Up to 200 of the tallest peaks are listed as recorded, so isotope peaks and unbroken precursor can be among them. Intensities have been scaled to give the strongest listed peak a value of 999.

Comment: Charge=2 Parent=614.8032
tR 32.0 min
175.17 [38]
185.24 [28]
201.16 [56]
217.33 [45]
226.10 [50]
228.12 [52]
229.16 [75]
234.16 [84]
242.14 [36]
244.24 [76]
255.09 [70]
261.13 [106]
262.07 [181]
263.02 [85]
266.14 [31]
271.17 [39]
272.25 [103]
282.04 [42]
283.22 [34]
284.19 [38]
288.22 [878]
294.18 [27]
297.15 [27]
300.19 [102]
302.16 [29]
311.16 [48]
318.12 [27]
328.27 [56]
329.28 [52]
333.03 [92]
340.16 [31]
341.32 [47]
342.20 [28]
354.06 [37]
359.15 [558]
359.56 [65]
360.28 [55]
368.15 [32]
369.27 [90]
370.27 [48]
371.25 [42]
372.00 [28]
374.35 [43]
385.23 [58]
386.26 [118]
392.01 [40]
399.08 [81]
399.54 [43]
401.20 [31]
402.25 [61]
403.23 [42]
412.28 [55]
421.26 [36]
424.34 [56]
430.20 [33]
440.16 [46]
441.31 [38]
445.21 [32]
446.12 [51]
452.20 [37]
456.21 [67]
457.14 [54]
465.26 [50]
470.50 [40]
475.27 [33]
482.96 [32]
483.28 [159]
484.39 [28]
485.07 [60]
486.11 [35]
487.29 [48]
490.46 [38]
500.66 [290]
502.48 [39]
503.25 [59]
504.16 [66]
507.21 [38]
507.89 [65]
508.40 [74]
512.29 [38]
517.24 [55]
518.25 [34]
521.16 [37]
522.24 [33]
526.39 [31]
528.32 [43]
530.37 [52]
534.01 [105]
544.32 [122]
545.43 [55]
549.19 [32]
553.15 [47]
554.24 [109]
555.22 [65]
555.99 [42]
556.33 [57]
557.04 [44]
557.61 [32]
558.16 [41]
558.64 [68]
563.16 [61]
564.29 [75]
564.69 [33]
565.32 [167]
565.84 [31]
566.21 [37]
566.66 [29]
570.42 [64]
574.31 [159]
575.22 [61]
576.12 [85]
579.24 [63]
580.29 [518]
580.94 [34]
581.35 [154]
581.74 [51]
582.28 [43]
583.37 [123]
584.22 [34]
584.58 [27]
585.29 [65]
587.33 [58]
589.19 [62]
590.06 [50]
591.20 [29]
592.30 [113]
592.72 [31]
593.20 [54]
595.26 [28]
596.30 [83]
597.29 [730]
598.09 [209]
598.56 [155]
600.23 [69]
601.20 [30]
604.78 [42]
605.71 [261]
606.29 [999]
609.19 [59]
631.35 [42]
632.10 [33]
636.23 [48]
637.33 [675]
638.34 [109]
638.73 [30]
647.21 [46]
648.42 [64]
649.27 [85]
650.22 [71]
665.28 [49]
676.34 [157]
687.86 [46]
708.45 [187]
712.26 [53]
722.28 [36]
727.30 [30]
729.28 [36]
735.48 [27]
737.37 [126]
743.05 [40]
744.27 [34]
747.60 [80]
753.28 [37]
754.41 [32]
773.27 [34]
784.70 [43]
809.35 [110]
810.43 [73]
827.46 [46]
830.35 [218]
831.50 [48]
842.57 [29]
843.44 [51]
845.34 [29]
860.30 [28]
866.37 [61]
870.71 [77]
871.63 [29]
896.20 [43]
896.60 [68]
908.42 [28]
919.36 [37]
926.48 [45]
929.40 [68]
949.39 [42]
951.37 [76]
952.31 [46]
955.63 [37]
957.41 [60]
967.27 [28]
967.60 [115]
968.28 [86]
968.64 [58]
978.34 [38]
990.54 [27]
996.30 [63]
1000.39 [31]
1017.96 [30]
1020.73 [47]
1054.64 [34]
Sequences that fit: {"FNASTAGPPPNR": "99%"}
Modified residues: none
Calculated monoisotopic mass: 1227.5996 Da
Mass error: -6.3 ppm
Explained intensity: 25%
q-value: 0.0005
Matched peaks: 175.17 is y1, 234.16 is a2, 262.07 is b2, 333.03 is b3, 369.27 is y3-NH3, 386.26 is y3, 483.28 is y4, 484.39 is y4+i, 503.25 is b5-H2O, 574.31 is b6-H2O, 580.29 is y5, 592.30 is b6, 606.29 is precursor-H2O(2+), 637.33 is y6, 638.34 is y6+i, 649.27 is b7, 708.45 is y7, 809.35 is y8, 810.43 is y8+i, 843.44 is b9, 967.60 is y10

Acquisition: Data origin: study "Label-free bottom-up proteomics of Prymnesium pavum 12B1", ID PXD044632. Biological source: Prymnesium parvum. Sample details: strain: 12B1; material: lyophilized cell pellet; extract: tryptic peptides (urea/SDS lysate). Proteolysis: trypsin. Acquisition details: instrument Orbitrap Fusion, fragmentation CID. Fragment m/z values are accurate only to about 0.5.